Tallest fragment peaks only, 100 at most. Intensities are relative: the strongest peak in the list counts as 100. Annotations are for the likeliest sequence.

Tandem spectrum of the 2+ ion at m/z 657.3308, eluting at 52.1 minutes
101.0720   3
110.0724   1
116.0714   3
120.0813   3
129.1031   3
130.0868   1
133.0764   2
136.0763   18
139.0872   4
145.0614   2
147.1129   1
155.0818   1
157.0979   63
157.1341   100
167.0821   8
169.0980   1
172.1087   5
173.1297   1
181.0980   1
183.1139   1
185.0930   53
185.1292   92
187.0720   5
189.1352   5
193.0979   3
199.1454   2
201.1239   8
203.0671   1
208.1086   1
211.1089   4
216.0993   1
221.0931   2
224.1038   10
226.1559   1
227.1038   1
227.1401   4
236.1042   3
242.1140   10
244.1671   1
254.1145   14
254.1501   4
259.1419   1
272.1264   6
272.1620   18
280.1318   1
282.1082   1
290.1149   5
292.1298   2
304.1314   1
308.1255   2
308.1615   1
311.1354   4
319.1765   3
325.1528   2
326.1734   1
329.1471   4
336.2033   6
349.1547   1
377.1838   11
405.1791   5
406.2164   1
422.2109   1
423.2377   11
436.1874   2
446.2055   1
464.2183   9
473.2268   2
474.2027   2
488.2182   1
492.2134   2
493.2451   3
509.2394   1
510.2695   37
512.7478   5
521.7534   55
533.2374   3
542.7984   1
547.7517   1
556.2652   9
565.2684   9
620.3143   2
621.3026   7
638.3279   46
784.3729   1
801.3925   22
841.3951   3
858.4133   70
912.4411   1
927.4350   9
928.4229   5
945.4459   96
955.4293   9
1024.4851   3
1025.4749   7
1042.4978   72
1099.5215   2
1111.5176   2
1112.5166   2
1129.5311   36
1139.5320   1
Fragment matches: {"189.1352": "y1", "336.2033": "y2", "423.2377": "y3", "510.2695": "y4", "638.3279": "y5", "801.3925": "y6", "858.4133": "y7", "945.4459": "y8", "473.2268": "y8²⁺", "1042.4978": "y9", "521.7534": "y9²⁺", "1129.5311": "y10", "565.2684": "y10²⁺", "185.1292": "b2", "272.1620": "b3", "172.1087": "y1-NH3", "319.1765": "y2-NH3", "493.2451": "y4-NH3", "620.3143": "y5-H2O", "621.3026": "y5-NH3", "784.3729": "y6-NH3", "841.3951": "y7-NH3", "927.4350": "y8-H2O", "928.4229": "y8-NH3", "464.2183": "y8-H2O²⁺", "1024.4851": "y9-H2O", "1025.4749": "y9-NH3", "512.7478": "y9-H2O²⁺", "1111.5176": "y10-H2O", "556.2652": "y10-H2O²⁺", "254.1501": "b3-H2O", "157.1341": "a2", "244.1671": "a3", "145.0614": "internal SG", "157.0979": "internal SP-CO", "167.0821": "internal SP-H2O", "173.1297": "internal LS-CO", "183.1139": "internal LS-H2O", "185.0930": "internal SP", "193.0979": "internal GY-CO", "201.1239": "internal LS", "216.0993": "internal QS", "221.0931": "internal GY", "224.1038": "internal PSG-H2O", "242.1140": "internal PSG", "254.1145": "internal SPS-H2O", "272.1264": "internal SPS", "290.1149": "internal SGY-H2O", "292.1298": "internal YQ", "308.1255": "internal SGY", "329.1471": "internal SPSG", "349.1547": "internal GYQ", "405.1791": "internal PSGY", "436.1874": "internal SGYQ", "533.2374": "internal PSGYQ", "101.0720": "imm(Q)", "120.0813": "imm(F)", "136.0763": "imm(Y)", "1112.5166": "y10-H2O M+1"}
Match: ALSPSGYQSSFR(me)
Match confidence: 90%
Matched intensity: 92%; Bond coverage: 10 of 11; Protein: Nitrite oxidoreductase subunit A (narG, Q1PZD8); Residues: 1041-1052; Protein's organism: Kuenenia stuttgartiensis

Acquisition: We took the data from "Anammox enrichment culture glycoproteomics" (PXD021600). The study covers Candidatus Kuenenia stuttgartensis and Candidatus Brocadia sapporoensis. Sample conditions: material: enrichment culture biomass. The digestion used trypsin. The spectra come from Q Exactive, and fragmentation was by HCD.